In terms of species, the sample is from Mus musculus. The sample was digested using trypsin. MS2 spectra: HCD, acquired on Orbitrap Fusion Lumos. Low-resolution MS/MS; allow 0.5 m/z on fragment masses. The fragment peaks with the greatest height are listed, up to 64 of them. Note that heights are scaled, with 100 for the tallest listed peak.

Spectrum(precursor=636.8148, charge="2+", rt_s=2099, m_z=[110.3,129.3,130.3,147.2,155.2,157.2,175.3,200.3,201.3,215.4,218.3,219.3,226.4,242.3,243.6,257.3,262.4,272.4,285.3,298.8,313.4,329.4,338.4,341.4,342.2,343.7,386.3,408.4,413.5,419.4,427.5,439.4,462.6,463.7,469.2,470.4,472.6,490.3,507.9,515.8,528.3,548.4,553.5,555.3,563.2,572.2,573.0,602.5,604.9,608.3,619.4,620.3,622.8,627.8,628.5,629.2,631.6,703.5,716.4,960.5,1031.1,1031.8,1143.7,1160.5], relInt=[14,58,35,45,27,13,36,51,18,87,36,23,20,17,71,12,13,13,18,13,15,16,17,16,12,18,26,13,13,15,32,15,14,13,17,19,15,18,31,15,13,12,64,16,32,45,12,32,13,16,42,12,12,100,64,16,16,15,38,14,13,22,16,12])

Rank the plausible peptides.
GAALGATESEGPGR
Confidence: 0.99

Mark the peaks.
129.3 (b2) | 175.3 (y1) | 200.3 (b3) | 285.3 (a4) | 313.4 (b4) | 329.4 (y3) | 386.3 (y4) | 602.5 (y6) | 627.8 (p-H2O++) | 960.5 (y10)

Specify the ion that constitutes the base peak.
m/z 627.8 is identified as p-H2O++, representing the whole peptide after loss of water.

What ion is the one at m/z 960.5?
The peak at m/z 960.5 is y10: the last 10 residues (GATESEGPGR), charge 1+.